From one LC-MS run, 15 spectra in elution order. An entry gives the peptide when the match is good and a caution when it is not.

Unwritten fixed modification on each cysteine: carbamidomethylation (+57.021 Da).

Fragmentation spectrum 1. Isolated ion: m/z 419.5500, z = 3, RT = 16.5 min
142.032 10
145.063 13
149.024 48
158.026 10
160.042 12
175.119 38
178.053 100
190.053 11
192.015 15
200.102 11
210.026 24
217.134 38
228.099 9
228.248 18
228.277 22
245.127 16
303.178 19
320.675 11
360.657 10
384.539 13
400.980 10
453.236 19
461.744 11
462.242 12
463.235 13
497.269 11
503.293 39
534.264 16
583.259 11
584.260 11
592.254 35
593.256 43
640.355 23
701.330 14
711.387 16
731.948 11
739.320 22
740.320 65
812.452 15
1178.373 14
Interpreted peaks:
- b2, 145.063
- y1, 175.119
- b3-H2O, 228.099
- y3, 303.178
- y6(2+), 320.675
- y9-H2O(2+), 461.744
- y9-NH3(2+), 462.242
- y10-H2O(2+), 497.269
- y5, 503.293
- y6, 640.355
- y7, 711.387
- y8, 812.452
Sequence: SGTAQTAHTVAGR (98%)
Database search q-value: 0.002 | Measured neutral mass: 1255.628 Da

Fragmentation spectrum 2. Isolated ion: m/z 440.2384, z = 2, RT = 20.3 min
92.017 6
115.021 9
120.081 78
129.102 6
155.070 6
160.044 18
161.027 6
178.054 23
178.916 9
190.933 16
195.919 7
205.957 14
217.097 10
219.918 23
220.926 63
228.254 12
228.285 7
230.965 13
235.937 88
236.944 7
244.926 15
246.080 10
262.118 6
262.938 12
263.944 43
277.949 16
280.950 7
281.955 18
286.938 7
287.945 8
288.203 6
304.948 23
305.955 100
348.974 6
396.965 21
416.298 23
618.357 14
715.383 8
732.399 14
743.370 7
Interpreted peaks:
- F immonium, 120.081
- y1-H2O, 129.102
- b2, 262.118
- y3, 416.298
- y5, 618.357
- y6-NH3, 715.383
- y6, 732.399
Sequence: FNSDIRK (35%)
Measured neutral mass: 878.462 Da

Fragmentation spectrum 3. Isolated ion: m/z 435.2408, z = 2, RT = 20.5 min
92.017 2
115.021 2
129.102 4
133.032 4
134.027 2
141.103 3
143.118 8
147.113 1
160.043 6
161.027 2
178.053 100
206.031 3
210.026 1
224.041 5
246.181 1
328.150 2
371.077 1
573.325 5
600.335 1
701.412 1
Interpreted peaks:
- y1-H2O, 129.102
- a2, 141.103
- y1, 147.113
- y6, 600.335
Sequence: APTPTGTPK (65%)
Measured neutral mass: 868.467 Da

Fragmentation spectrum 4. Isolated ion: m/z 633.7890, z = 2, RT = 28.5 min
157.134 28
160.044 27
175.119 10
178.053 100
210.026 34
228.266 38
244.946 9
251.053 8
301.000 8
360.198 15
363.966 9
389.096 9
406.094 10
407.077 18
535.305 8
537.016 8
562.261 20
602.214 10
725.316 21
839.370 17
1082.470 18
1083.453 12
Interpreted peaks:
- a2, 157.134
- y1, 175.119
- y3, 360.198
- y5, 562.261
- y6, 725.316
- y7, 839.370
- y9, 1082.470
Sequence: ALDQNYSDANR (98%)
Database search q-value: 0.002 | Measured neutral mass: 1265.563 Da

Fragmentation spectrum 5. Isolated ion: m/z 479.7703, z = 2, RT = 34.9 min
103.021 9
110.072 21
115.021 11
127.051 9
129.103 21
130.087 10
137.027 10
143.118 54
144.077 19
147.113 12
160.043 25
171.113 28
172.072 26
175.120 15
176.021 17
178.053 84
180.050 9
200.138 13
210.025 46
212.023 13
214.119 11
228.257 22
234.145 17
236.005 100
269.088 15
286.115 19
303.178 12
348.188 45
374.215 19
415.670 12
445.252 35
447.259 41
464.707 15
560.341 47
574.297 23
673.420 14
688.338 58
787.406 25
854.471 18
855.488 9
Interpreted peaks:
- a2, 143.118
- b2, 171.113
- y1, 175.120
- y2, 303.178
- y3, 374.215
- y5, 574.297
Sequence: GLTLAEAQR (70%)
Measured neutral mass: 957.526 Da

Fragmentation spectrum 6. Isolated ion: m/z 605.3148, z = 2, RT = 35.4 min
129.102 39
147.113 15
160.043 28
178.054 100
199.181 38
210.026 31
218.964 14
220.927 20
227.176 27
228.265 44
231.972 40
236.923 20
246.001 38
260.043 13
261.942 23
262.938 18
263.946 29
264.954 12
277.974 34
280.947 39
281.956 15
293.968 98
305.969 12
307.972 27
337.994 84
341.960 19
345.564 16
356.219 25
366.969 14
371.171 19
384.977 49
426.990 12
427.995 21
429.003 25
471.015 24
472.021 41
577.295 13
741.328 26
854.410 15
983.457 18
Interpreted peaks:
- y1-H2O, 129.102
- y1, 147.113
- a2, 199.181
- b2, 227.176
- b3, 356.219
- y8(2+), 371.171
- y8, 741.328
- y9, 854.410
- y10, 983.457
Sequence: LLELHGDGGGNK (75%)
Measured neutral mass: 1208.615 Da

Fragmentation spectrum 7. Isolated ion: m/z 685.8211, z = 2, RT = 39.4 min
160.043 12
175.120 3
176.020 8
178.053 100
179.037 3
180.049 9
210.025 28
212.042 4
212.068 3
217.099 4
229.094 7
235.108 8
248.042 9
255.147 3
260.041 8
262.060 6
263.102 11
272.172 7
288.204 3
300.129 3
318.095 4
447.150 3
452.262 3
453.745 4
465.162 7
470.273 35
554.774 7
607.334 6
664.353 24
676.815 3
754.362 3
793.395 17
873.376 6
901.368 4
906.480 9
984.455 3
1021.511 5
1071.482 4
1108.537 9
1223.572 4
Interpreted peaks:
- y1, 175.120
- a2, 235.108
- y2-NH3, 255.147
- b2, 263.102
- y2, 272.172
- int(DSD), 318.095
- b4-H2O, 447.150
- y4-H2O, 452.262
- y8(2+), 453.745
- b4, 465.162
- y4, 470.273
- y10(2+), 554.774
- y5, 607.334
- y6, 664.353
- precursor-H2O(2+), 676.815
- y7, 793.395
- a8, 873.376
- b8, 901.368
- y8, 906.480
- y9, 1021.511
- y10, 1108.537
- y11, 1223.572
Sequence: FDSDLEGHPTPR (99%)
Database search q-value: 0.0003 | Measured neutral mass: 1369.628 Da

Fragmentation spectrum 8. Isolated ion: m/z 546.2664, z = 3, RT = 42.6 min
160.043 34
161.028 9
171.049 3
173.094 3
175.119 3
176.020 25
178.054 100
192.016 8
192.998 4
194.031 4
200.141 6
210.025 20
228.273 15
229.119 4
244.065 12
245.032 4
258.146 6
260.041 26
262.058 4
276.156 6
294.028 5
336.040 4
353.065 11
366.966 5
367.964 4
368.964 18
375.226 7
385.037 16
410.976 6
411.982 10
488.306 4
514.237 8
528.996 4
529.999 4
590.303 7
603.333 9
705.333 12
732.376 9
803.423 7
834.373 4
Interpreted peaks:
- y2-H2O, 258.146
- y2, 276.156
- y3, 375.226
- y4, 488.306
- b5, 590.303
- y5, 603.333
- b6, 705.333
- y6, 732.376
- y7, 803.423
- b7, 834.373
Sequence: GRFTQDEAEDLVEK (99%)
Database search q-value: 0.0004 | Measured neutral mass: 1635.777 Da

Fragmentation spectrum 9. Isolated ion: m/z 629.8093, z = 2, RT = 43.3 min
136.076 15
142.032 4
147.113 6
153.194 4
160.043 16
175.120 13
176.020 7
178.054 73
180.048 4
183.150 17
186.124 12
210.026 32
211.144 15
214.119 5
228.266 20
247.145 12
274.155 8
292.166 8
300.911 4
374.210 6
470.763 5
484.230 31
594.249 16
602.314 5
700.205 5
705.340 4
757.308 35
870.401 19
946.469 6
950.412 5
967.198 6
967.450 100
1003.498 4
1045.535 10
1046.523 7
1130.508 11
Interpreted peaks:
- Y immonium, 136.076
- y1, 175.120
- int(PL-CO), 183.150
- int(PL), 211.144
- b2-H2O, 274.155
- b2, 292.166
- int(YPL), 374.210
- y7(2+), 484.230
- y4, 594.249
- y5, 757.308
- y6, 870.401
- y7-NH3, 950.412
- y7, 967.450
- y8, 1130.508
Sequence: KYPLYCQMR (99%)
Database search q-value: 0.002 | Measured neutral mass: 1257.604 Da

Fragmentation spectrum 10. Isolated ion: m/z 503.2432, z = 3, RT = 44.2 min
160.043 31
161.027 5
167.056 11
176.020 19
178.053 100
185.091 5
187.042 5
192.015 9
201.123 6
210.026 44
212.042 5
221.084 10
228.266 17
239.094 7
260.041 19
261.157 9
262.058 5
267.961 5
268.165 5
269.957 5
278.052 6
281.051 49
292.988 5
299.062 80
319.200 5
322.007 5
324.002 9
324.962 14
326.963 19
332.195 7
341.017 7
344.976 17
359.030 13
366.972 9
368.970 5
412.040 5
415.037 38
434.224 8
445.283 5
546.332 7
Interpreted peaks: no ion series assigned
Sequence: none found
Measured neutral mass: 1506.708 Da

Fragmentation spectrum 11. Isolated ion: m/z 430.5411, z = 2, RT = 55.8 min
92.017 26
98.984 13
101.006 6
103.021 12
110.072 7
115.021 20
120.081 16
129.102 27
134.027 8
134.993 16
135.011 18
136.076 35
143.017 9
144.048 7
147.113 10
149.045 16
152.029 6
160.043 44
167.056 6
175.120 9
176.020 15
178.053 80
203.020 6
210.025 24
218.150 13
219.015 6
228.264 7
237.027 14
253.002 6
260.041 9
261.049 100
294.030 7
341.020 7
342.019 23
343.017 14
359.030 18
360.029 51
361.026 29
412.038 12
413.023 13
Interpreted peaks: no ion series assigned
Sequence: unassigned
Measured neutral mass: 859.068 Da

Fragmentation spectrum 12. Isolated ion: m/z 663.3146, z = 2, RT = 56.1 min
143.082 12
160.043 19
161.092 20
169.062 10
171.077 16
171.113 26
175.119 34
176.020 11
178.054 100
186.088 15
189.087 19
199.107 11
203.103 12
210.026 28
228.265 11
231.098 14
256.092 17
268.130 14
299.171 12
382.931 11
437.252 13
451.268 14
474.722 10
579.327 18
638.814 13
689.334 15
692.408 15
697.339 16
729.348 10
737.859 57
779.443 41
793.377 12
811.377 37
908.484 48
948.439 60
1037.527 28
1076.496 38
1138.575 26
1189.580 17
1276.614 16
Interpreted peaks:
- b3-H2O, 256.092
Sequence: DSAATEQLSFEK (60%)
Measured neutral mass: 1324.615 Da
Probable second peptide in the scan: LGQSEPTSLQHNMEVYR (3+), giving b2 171.113, y1 175.119, b3 299.171, y3 437.252, y5 697.339, y6 811.377, y7 948.439, y8 1076.496, y9 1189.580, y10 1276.614

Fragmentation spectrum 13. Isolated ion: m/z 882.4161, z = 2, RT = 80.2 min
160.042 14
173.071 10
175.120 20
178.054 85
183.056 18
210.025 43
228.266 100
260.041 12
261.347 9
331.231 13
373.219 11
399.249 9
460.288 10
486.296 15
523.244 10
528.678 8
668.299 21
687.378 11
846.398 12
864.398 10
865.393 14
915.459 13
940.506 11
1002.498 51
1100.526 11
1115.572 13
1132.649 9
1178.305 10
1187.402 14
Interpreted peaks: no ion series assigned
Sequence: no reliable match
Measured neutral mass: 1762.818 Da

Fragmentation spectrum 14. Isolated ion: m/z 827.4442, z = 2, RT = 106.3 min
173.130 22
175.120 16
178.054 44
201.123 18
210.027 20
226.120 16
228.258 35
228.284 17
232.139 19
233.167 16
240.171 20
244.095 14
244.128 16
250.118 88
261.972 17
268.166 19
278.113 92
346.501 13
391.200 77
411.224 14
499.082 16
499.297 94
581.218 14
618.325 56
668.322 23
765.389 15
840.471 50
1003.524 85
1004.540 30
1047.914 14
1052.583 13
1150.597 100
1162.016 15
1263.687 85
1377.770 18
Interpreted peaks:
- y1, 175.120
- y2, 232.139
- a2, 250.118
- int(IPG), 268.166
- b2, 278.113
- b3, 391.200
- y5, 499.297
- y8, 840.471
- y9, 1003.524
- y10, 1150.597
- y11, 1263.687
Sequence: NYILFYNNIPGLGR (99%)
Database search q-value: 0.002 | Measured neutral mass: 1652.874 Da

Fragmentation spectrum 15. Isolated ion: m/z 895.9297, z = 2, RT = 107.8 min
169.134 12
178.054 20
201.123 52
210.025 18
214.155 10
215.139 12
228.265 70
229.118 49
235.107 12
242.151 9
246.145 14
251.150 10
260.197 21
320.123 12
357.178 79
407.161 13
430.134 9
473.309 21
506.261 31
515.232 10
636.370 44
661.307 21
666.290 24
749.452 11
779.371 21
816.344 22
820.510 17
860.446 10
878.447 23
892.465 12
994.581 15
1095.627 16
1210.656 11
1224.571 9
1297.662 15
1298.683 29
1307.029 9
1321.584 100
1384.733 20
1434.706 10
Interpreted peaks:
- a2, 201.123
- int(LQ-CO), 214.155
- b2, 229.118
- int(LQ), 242.151
- b3, 357.178
- y4, 506.261
- y11(2+), 661.307
- y5, 666.290
- y6, 779.371
- y7, 892.465
- y11, 1321.584
Sequence: DLQIPGCDILCPFDK (95%)
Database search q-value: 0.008 | Measured neutral mass: 1789.845 Da

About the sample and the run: Taxon: Temnothorax nylanderi. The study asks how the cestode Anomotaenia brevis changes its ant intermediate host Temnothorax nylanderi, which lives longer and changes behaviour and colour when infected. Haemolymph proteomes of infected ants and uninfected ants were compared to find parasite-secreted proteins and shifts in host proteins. Digestion of the proteins employed trypsin. Precursors were fragmented using HCD; instrument: Q Exactive HF.